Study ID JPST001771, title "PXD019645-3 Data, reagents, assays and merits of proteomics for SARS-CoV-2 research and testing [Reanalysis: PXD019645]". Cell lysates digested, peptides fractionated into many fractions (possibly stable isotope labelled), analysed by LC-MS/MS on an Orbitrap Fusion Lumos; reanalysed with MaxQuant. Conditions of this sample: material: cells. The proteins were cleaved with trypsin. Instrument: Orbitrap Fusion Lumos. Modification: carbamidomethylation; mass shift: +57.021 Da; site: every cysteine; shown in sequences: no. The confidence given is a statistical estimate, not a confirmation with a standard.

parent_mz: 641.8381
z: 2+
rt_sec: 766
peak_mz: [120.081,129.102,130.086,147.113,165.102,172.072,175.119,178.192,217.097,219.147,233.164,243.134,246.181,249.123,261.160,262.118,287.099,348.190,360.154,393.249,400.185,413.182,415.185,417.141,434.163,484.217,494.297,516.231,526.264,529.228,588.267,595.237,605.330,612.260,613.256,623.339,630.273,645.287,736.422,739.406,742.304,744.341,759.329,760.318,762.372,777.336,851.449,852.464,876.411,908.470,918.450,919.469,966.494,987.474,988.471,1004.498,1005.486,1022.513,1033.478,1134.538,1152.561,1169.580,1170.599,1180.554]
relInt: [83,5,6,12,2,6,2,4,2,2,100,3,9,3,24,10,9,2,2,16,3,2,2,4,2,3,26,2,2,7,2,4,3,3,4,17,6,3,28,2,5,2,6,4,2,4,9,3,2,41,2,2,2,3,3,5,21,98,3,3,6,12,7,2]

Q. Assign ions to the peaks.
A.
y1 +K 147.113
y2 +V 246.181
y3 +F 393.249
y4 +T 494.297
y5 +E 623.339
y6 +L 736.422
y7 +D 851.449
y8 +G 908.470
y9 +N 1022.513
y10 +F 1169.580
b2 +LF 261.160
y1-H2O 129.102
y1-NH3 130.086
y5-H2O 605.330
y9-H2O 1004.498
y9-NH3 1005.486
y10-NH3 1152.561
a2 233.164
int. NG 172.072
int. LE 243.134
int. TF 249.123
int. FN 262.118
int. NGD 287.099
int. TFV 348.190
int. NGDL 400.185
imm(F) 120.081

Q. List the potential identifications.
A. LFNGDLETFVK
Assignment confidence: confident

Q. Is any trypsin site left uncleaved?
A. Zero.

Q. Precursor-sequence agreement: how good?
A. The error is +0.9 ppm, given a calculated m/z of 641.8375.